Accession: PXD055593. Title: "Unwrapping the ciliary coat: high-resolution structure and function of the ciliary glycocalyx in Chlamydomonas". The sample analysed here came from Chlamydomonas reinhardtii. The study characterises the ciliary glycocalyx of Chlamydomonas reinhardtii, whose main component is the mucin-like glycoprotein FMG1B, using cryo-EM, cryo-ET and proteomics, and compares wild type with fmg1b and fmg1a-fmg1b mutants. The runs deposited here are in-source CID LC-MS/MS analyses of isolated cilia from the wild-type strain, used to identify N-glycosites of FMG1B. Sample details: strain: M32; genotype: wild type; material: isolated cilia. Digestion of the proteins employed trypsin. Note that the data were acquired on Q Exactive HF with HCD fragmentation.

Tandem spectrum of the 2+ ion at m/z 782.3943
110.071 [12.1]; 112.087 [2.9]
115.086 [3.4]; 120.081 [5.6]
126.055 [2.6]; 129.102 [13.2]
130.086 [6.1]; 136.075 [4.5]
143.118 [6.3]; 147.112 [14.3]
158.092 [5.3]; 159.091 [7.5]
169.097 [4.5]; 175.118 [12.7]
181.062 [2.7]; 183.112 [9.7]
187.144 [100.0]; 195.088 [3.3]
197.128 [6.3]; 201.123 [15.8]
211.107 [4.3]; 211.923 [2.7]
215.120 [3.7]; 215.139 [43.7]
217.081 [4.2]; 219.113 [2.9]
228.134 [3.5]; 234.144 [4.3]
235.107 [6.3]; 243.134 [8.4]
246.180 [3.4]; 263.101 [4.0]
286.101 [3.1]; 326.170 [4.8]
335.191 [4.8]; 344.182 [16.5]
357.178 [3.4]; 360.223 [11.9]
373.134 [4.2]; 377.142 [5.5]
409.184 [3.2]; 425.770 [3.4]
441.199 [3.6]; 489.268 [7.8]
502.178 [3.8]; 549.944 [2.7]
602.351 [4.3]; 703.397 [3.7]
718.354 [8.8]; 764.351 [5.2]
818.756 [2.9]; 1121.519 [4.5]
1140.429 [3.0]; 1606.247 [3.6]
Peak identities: 187.144 [a2], 215.139 [b2], 344.182 [b3], 147.112 [y1], 129.102 [y1-H2O], 360.223 [y3], 243.134 [LE internal], 489.268 [y4], 197.128 [b2-H2O], 130.086 [y1-NH3], 326.170 [b3-H2O], 1121.519 [y10], 602.351 [y5], 217.081 [ES internal], 703.397 [y6], 357.178 [IEN internal], 246.180 [y2]
First choice: TLEVESSDTIENVK
Reliability: 99%
Modifications: none; Elemental formula: C65H110N16O28; Monoisotopic mass: 1562.7675 Da; Bond coverage: 9 of 13; Precursor neutral mass: 1562.774 Da; Peptide ends: one end was not made by the enzyme